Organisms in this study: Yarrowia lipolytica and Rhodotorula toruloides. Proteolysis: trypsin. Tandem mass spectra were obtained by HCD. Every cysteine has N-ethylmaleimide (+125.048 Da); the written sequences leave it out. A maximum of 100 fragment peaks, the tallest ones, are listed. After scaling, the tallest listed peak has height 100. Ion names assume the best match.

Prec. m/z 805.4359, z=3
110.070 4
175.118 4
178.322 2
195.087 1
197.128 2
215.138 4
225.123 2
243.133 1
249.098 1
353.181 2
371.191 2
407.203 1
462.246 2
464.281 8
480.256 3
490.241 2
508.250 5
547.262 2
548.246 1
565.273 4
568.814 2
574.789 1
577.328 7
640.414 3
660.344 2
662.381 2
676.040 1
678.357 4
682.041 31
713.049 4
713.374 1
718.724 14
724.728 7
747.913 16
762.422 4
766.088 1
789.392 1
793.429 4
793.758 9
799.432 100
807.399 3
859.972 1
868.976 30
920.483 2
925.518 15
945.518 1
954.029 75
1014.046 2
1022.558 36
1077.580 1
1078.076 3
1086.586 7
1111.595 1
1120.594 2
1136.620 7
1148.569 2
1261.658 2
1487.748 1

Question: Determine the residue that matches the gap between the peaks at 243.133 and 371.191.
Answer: The residue mass of glutamine (Q) is 128.059, which matches the gap of 128.058.

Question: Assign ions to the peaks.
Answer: y1 175.118; y6 640.414; y8 2+ 464.281; y10 2+ 577.328; y12 2+ 662.381; y14 2+ 747.913; y16 2+ 868.976; y17 2+ 925.518; y18 2+ 954.029; y19 2+ 1022.558; y19 3+ 682.041; y20 2+ 1086.586; y20 3+ 724.728; y21 3+ 762.422; b2 243.133; b3 371.191; b4 508.250; b5 565.273; b6 678.357; b7 807.399; b8 920.483; b11 1148.569; b11 2+ 574.789; b12 1261.658; b14 1487.748; b21 2+ 1120.594; y10-NH3 1136.620; y10-NH3 2+ 568.814; y16-H2O 2+ 859.972; y18-NH3 2+ 945.518; y19-NH3 2+ 1014.046; y20-H2O 2+ 1077.580; y20-NH3 2+ 1078.076; b2-H2O 225.123; b3-H2O 353.181; b4-H2O 490.241; b5-H2O 547.262; b5-NH3 548.246; b6-H2O 660.344; b7-H2O 789.392; b9-H2O 2+ 480.256; b21-H2O 2+ 1111.595; a2 215.138; parent-H2O 3+ 799.432; internal HG 195.087; imm H 110.070

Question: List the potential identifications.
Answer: EIQHGIELGNGIPEMRPIALAR (high)